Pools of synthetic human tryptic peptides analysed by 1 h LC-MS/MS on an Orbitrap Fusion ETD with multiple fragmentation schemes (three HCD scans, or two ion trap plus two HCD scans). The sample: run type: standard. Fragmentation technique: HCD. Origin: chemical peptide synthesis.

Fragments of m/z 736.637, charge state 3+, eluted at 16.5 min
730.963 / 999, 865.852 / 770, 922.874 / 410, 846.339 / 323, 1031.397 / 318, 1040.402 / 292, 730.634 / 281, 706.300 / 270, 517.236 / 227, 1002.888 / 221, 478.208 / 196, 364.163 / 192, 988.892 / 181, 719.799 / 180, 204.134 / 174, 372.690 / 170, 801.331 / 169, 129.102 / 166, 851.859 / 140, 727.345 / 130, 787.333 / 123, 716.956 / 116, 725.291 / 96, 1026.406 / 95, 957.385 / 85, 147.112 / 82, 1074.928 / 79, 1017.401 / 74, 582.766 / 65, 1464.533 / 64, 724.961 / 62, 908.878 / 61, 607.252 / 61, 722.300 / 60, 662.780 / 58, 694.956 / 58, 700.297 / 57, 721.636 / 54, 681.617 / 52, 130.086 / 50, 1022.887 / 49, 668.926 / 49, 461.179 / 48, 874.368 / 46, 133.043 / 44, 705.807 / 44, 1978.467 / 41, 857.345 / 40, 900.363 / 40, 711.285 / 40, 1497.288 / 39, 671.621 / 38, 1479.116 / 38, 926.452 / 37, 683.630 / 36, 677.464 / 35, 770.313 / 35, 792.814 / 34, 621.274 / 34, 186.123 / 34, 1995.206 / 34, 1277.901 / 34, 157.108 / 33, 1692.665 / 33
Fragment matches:
y1: 147.112
y2: 204.134
y3: 364.163
y4: 478.208
y5: 607.252
y6: 770.313
y11: 1464.533
y13 2+: 846.339
y17 2+: 1026.406
b5: 517.236
b7 2+: 372.690
b10 2+: 582.766
b11 2+: 662.780
b12 2+: 719.799
b13 2+: 801.331
b14 2+: 865.852
b15 2+: 922.874
b16 2+: 1002.888
b17 2+: 1031.397
y1-H2O: 129.102
y1-NH3: 130.086
y2-H2O: 186.123
y4-NH3: 461.179
y16-H2O 2+: 988.892
y17-H2O 2+: 1017.401
b7-NH3: 727.345
b12-NH3 2+: 711.285
b13-NH3 2+: 792.814
b14-NH3 2+: 857.345
b17-NH3 2+: 1022.887
prec-H2O 3+: 730.634
prec-NH3 3+: 730.963
C(cam) immonium: 133.043
Interpretation: RGSSEARPYC[+57.0215]C[+57.0215]NYENC[+57.0215]GK
P(correct): 99%
Alternatives: nothing close
Modified residues: carbamidomethylation on C10, carbamidomethylation on C11 and carbamidomethylation on C16; Chemical formula: C87H134N30O32S3; Calculated mass: 2206.8943 Da; Bonds covered: 11 of 17; Measured neutral mass: 2206.889 Da; Order not fixed by the main ion series: G2-E5, A6-R7, P8-C10